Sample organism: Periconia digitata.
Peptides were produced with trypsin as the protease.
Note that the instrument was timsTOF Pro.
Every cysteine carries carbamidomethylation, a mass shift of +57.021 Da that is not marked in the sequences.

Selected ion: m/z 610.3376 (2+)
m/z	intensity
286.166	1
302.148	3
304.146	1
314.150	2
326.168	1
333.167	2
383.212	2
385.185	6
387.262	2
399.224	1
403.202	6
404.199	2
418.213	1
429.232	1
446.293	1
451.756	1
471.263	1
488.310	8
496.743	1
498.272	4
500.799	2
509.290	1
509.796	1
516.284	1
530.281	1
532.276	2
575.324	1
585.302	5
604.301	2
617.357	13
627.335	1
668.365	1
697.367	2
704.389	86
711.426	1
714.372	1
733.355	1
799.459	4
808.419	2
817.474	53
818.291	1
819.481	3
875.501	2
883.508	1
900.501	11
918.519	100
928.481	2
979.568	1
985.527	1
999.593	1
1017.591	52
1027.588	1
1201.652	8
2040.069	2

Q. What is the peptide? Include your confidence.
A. {"AMVTLSETLVR": "99%"}

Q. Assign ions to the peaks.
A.
b3: 302.148
b4-H2O: 385.185
y3: 387.262
b4: 403.202
y4: 488.310
b5-H2O: 498.272
y9²⁺: 509.290
b5: 516.284
b6-H2O: 585.302
y5: 617.357
y6: 704.389
y7-H2O: 799.459
y7: 817.474
y8-H2O: 900.501
y8: 918.519
b9-H2O: 928.481
y9-H2O: 999.593
y9: 1017.591

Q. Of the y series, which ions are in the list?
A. y3, y4, y5, y6, y7, y8 and y9.